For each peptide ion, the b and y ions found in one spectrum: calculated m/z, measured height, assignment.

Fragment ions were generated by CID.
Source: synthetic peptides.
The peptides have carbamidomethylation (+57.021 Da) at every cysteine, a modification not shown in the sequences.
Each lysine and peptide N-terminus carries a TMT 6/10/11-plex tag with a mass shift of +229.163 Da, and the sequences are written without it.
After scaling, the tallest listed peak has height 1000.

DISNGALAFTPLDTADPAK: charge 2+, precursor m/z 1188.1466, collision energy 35
345.197:20 = b1
376.276:110 = y1
447.313:20 = y2
458.281:40 = b2
544.366:1000 = y3
545.313:190 = b3
659.393:100 = y4
716.378:80 = b5
730.430:20 = y5
787.415:240 = b6
830.461:10 = y14++
831.477:190 = y6
900.499:310 = b7
946.504:50 = y7
971.536:360 = b8
1059.588:10 = y8
1118.604:310 = b9
1156.641:390 = y9
1219.652:250 = b10
1257.689:190 = y10
1404.757:160 = y11
1429.789:30 = b12
1475.794:140 = y12
1544.816:160 = b13
1588.878:60 = y13
1645.864:20 = b14
1659.916:20 = y14
1716.901:50 = b15
1830.980:40 = y16
1831.927:530 = b16
1918.012:20 = y17
2000.017:20 = b18

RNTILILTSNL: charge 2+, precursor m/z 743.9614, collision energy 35
246.145:19 = y2
333.177:38 = y3
386.271:38 = b1
414.269:283 = b5++
434.225:38 = y4
470.811:358 = b6++
500.314:57 = b2
527.353:377 = b7++
547.309:76 = y5
577.877:509 = b8++
601.362:38 = b3
621.393:453 = b9++
660.393:94 = y6
678.414:1000 = b10++
714.446:226 = b4
773.477:38 = y7
827.530:358 = b5
886.561:57 = y8
940.614:623 = b6
1053.698:434 = b7
1154.746:132 = b8
1241.778:94 = b9

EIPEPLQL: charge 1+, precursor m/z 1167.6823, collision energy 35
359.213:210 = b1
470.297:320 = y4
472.297:690 = b2
569.350:60 = b3
696.393:700 = y6
698.392:1000 = b4
795.445:50 = b5
809.477:220 = y7
908.529:450 = b6
1036.588:880 = b7

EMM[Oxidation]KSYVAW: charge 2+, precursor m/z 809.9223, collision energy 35
276.134:10 = y2
359.213:80 = b1
490.253:50 = b2
497.777:20 = b4++
541.293:70 = b5++
622.825:440 = b6++
630.820:10 = y8++
637.289:20 = b3
672.359:1000 = b7++
707.877:890 = b8++
982.556:30 = y6
994.547:20 = b4
1129.591:20 = y7
1244.642:20 = b6
1260.632:50 = y8
1343.710:10 = b7

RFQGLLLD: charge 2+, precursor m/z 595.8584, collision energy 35
247.129:70 = y2
359.714:40 = b4++
360.213:40 = y3
386.271:50 = b1
416.256:360 = b5++
472.798:990 = b6++
473.297:510 = y4
529.340:960 = b7++
530.318:1000 = y5
533.340:40 = b2
658.377:10 = y6
661.398:40 = b3
718.420:20 = b4
805.445:30 = y7
831.504:130 = b5
944.588:280 = b6

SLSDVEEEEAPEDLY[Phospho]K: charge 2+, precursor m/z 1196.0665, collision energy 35
376.276:80 = y1
430.286:50 = b2
517.318:60 = b3
619.305:110 = y2
632.345:570 = b4
701.821:80 = y9++
731.414:190 = b5
732.389:550 = y3
766.342:10 = y10++
847.416:200 = y4
860.456:320 = b6
976.459:80 = y5
981.427:20 = y14++
989.499:340 = b7
1037.969:60 = y15++
1073.512:1000 = y6
1118.542:430 = b8
1144.549:390 = y7
1247.584:660 = b9
1273.591:30 = y8
1318.621:940 = b10
1402.634:40 = y9
1415.674:20 = b11
1531.677:30 = y10
1544.717:120 = b12
1659.744:280 = b13
1660.719:170 = y11
1759.788:160 = y12
1772.828:50 = b14
1874.815:20 = y13
1961.847:30 = y14

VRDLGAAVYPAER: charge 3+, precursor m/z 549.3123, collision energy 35
175.119:200 = y1
236.629:90 = y4++
243.174:80 = b2++
300.687:520 = b3++
304.162:30 = y2
318.161:70 = y5++
329.239:30 = b1
357.229:40 = b4++
375.199:90 = y3
385.740:80 = b5++
421.258:210 = b6++
438.732:10 = y8++
456.777:580 = b7++
472.251:1000 = y4
485.340:20 = b2
506.311:700 = b8++
587.843:720 = b9++
600.367:60 = b3
635.315:830 = y5
636.369:470 = b10++
659.349:30 = y12++
671.888:530 = b11++
713.451:10 = b4
734.383:340 = y6
736.409:960 = b12++
770.472:40 = b5
805.420:190 = y7
841.509:90 = b6
876.457:60 = y8
912.546:240 = b7
933.479:80 = y9
1011.615:260 = b8
1046.563:180 = y10
1161.590:30 = y11
1174.678:160 = b9